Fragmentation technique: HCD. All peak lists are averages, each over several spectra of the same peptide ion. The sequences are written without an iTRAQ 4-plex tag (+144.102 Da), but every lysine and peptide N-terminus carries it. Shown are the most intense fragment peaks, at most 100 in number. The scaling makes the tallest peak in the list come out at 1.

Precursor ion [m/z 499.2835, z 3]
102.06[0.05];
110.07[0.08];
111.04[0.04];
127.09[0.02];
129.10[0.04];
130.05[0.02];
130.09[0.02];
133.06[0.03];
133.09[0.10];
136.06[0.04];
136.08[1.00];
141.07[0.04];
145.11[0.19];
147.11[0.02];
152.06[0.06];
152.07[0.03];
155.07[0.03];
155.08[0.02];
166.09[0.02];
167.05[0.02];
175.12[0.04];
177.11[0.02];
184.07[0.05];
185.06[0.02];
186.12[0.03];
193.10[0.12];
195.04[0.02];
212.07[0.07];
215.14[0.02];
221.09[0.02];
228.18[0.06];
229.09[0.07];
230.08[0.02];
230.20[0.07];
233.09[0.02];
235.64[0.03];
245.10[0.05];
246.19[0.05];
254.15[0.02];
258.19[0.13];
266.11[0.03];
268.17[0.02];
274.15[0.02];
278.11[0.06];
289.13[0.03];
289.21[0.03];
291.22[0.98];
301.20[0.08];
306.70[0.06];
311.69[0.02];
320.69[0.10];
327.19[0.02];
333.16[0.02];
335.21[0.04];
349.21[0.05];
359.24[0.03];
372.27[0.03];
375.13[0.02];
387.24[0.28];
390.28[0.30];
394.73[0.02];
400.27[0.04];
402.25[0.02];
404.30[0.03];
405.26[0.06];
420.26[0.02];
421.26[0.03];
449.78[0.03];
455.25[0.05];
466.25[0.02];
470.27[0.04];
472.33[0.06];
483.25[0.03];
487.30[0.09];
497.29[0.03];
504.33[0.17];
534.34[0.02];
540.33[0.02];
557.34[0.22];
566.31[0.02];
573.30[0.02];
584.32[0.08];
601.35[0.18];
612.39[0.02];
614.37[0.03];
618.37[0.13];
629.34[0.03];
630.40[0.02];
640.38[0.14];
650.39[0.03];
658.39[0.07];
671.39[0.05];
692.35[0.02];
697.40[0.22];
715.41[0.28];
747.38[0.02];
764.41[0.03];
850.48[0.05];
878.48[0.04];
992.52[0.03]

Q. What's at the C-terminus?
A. Lysine, i.e. K.

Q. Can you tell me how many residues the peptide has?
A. Residue count: 11.

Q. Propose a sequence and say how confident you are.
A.
1. IELGTGYNNVK, 0.99

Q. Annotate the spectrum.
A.
102.06 imm. E
136.08 imm. Y
145.11 intact tag
193.10 internal GY-CO
221.09 internal GY
229.09 internal NN
230.20 a1+
258.19 b1+
278.11 internal YN
291.22 y1+
359.24 a2+
372.27 y2-H2O+
387.24 b2+
390.28 y2+
472.33 a3+
487.30 y3-NH3+
504.33 y3+
557.34 b4+
601.35 y4-NH3+
618.37 y4+
630.40 a5+
640.38 b5-H2O+
658.39 b5+
697.40 b6-H2O+
715.41 b6+
764.41 y5-NH3+
850.48 a7+
878.48 b7+
992.52 b8+

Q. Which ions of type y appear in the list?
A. y1, y2, y3 and y4.